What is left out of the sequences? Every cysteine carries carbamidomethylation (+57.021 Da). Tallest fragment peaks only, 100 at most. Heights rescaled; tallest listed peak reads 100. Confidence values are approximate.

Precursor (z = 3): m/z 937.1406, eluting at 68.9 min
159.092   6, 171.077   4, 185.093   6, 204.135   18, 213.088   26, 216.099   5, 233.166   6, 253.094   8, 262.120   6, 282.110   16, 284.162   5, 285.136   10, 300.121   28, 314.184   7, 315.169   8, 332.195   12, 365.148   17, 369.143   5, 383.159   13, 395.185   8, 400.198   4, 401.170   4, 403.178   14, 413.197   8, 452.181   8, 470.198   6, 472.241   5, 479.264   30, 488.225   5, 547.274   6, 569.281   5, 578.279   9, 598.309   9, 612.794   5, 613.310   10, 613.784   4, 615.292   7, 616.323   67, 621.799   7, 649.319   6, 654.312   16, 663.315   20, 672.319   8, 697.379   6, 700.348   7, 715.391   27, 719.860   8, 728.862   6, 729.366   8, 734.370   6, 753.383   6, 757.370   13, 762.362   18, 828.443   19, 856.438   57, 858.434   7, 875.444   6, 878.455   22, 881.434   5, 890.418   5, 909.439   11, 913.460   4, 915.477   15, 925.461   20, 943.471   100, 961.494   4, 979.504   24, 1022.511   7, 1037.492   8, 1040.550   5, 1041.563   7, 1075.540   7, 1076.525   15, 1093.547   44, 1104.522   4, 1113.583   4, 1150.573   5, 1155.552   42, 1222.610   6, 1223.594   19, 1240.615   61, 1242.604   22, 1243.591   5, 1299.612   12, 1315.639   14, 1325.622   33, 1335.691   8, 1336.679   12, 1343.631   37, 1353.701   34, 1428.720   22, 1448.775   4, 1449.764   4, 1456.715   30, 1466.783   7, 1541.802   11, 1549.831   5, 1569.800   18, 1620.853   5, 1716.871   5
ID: MDRPLSGVSPDSTLLFNTYVHFQGK
Confidence in the match: high
Not ruled out: -
Formula: C126H193N33O38S
Monoisotopic mass: 2808.3905 Da
Intensity explained: 80%
Bond coverage: 19 of 24
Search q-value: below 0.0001
Protein's organism: Zalophus californianus
Observed mass: 2808.400 Da
Stretches of unproven order: M1-R3, P4-L5, P10-D11, G24-K25
Marked peaks: 185.093 is int SP, 204.135 is y2, 213.088 is int PD, 216.099 is int NT, 262.120 is int FN, 282.110 is int SPD-H2O, 284.162 is int VSP, 285.136 is int HF, 300.121 is int SPD, 314.184 is y3-H2O, 315.169 is y3-NH3, 332.195 is y3, 400.198 is int YVH, 401.170 is int PDST, 403.178 is b3, 413.197 is int HFQ, 472.241 is b9++, 479.264 is y4, 547.274 is y9++, 578.279 is b11++, 612.794 is b12-H2O++, 613.310 is b5, 616.323 is y5, 621.799 is b12++, 663.315 is b13-H2O++, 672.319 is b13++, 700.348 is b6, 715.391 is y6, 719.860 is b14-H2O++, 728.862 is b14++, 729.366 is b14++ 13C, 757.370 is b7, 828.443 is a8, 856.438 is b8, 878.455 is y7, 915.477 is a9, 925.461 is b9-H2O, 943.471 is b9, 961.494 is y8-H2O, 979.504 is y8, 1022.511 is b10-H2O, 1075.540 is y9-H2O, 1076.525 is y9-NH3, 1093.547 is y9, 1155.552 is b11, 1222.610 is y10-H2O, 1223.594 is y10-NH3, 1240.615 is y10, 1315.639 is a13, 1325.622 is b13-H2O, 1335.691 is y11-H2O, 1336.679 is y11-NH3, 1343.631 is b13, 1353.701 is y11, 1428.720 is a14, 1448.775 is y12-H2O, 1449.764 is y12-NH3, 1456.715 is b14, 1466.783 is y12, 1541.802 is a15, 1549.831 is y13-H2O, 1569.800 is b15, 1716.871 is b16

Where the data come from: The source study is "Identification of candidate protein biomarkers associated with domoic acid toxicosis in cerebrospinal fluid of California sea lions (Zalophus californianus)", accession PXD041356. The analysed material came from Zalophus californianus. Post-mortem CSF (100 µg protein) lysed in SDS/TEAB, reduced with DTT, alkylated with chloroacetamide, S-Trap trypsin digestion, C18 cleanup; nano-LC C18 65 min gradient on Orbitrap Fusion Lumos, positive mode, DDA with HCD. Peptides were generated by digestion with trypsin. These spectra were measured on Orbitrap Fusion Lumos.